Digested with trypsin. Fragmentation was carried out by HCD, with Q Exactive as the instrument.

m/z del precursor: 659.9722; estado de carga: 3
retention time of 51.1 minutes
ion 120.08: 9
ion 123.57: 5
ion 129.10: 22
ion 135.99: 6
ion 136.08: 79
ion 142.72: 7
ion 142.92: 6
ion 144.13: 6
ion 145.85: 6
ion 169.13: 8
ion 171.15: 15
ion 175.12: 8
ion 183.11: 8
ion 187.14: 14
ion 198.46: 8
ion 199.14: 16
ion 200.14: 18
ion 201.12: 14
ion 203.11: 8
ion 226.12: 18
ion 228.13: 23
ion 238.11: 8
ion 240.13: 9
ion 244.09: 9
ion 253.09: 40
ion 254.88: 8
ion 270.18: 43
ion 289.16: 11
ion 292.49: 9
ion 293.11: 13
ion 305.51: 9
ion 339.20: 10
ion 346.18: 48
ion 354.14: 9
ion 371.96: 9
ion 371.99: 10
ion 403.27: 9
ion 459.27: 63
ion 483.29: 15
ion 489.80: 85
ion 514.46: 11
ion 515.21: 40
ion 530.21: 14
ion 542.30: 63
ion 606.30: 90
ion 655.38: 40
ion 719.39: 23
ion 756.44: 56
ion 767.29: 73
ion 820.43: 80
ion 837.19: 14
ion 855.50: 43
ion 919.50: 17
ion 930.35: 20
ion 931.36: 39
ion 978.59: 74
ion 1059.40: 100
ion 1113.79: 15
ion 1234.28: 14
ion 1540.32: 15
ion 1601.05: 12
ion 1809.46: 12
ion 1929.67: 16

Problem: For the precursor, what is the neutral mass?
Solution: (m/z − 1.00728) × 3 = 1976.895 Da.

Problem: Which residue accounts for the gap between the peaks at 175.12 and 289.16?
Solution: The gap is 114.04, which matches asparagine (N), residue mass 114.04.

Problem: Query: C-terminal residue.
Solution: Arginine, written R.

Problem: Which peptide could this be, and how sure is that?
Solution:
  HDPQSSDYEVTLM(ox)IGNR | near certain

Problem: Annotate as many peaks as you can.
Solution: imm. Y (136.08) | y_1+ (175.12) | int(VT-H2O) (183.11) | int(VT) (201.12) | int(PQ) (226.12) | b_2+ (253.09) | y_2+ (289.16) | int(YE) (293.11) | y_3+ (346.18) | y_4+ (459.27) | int(PQSSD) (515.21) | b_9++ (530.21) | y_5-CH4SO+ (542.30) | y_5+ (606.30) | y_6-CH4SO+ (655.38) | y_6+ (719.39) | y_7-CH4SO+ (756.44) | b_7+ (767.29) | y_7+ (820.43) | y_8-CH4SO+ (855.50) | y_8+ (919.50) | b_8+ (930.35) | b_9+ (1059.40)

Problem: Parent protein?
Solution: Uncharacterized protein (THSYN_13565, A0A2K8UGV2), residues 138 to 154.

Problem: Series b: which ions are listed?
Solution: b2, b7, b8 and b9.

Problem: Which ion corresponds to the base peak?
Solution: The ion at m/z 1059.40 is b_9+, corresponding to the first 9 residues (HDPQSSDYE), charge 1+.

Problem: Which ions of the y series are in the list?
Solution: y1, y2, y3, y4, y5, y6, y7 and y8.